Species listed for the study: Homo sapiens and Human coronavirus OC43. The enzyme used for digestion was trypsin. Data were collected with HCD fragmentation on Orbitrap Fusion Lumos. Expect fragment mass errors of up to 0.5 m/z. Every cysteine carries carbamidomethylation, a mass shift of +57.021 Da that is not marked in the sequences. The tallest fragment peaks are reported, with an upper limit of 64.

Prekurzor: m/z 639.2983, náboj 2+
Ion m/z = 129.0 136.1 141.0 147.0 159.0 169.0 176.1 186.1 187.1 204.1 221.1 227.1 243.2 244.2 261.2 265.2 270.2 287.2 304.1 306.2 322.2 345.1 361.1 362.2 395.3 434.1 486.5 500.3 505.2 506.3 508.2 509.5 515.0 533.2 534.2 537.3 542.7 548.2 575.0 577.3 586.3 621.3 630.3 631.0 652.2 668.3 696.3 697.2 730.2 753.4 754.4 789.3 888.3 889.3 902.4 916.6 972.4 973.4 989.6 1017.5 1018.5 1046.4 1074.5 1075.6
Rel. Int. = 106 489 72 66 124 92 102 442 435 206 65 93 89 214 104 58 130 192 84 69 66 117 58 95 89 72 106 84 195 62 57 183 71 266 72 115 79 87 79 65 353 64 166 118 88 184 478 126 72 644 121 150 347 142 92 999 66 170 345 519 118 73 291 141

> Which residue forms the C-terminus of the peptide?
G (glycine).

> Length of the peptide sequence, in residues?
Number of residues: 11.

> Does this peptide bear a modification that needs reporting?
No, nothing to report.

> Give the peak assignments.
204.1: y2 +QG
261.2: y3 +G
362.2: y4 +T
434.1: b3 +RYN
533.2: b4 +V
696.3: b5 +Y
753.4: b6 +G
1017.5: b8 +YT
1074.5: b9 +G
186.1: y2-H2O
243.2: y3-H2O
244.2: y3-NH3
345.1: y4-NH3
508.2: y5-NH3
129.0: a1
505.2: a4
668.3: a5
1046.4: a9
630.3: precursor-H2O++
136.1: imm(Y)
534.2: b4 isotope
697.2: b5 isotope
754.4: b6 isotope
1018.5: b8 isotope
1075.6: b9 isotope

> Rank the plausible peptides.
  RYNVYGYTGQG | 99%

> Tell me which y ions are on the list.
y2, y3 and y4.

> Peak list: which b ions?
b3, b4, b5, b6, b8 and b9.